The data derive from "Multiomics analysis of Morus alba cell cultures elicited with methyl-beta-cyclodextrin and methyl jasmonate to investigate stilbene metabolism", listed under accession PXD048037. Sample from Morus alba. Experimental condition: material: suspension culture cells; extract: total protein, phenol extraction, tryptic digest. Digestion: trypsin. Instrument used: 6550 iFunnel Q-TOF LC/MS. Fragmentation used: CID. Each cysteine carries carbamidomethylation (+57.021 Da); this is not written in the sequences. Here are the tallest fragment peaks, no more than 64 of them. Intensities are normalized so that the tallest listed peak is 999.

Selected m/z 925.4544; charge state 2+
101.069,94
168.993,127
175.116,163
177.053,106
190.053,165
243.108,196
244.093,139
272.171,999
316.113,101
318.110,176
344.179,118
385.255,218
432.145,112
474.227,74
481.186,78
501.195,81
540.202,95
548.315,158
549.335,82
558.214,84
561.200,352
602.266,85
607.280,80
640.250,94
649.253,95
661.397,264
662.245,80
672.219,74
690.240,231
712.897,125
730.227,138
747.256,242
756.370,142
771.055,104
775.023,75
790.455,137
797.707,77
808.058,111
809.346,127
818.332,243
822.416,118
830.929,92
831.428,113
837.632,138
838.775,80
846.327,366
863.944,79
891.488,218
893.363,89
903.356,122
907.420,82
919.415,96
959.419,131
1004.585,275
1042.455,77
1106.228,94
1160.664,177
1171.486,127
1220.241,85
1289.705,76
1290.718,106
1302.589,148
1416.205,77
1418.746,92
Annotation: 175.116 is y1 | 272.171 is y2 | 385.255 is y3 | 548.315 is y4 | 661.397 is y5 | 790.455 is y6 | 891.488 is y7 | 1004.585 is y8 | 1160.664 is y10 | 1289.705 is y11 | 1418.746 is y12 | 830.929 is y14++ | 190.053 is b1 | 318.110 is b2 | 561.200 is b4 | 690.240 is b5 | 747.256 is b6 | 846.327 is b7 | 959.419 is b8 | 1302.589 is b11 | 822.416 is y14-NH3++ | 672.219 is b5-H2O | 730.227 is b6-NH3 | 1042.455 is b9-H2O | 1171.486 is b10-H2O | 662.245 is a5 | 818.332 is a7 | 243.108 is int. QN | 244.093 is int. NE | 316.113 is int. EEG | 344.179 is int. ITE | 501.195 is int. QNEE | 831.428 is y14++ iso1 | 1290.718 is y11 iso1
Peptide: (+42.01)-M(+15.99)QNEEGVITELYIPR (99%)
Precursor error: +0.8 ppm; Source protein: 40S ribosomal protein S21 (L484_023537, W9R6P8); Protein positions: 1-15; Residues the ladder does not order: none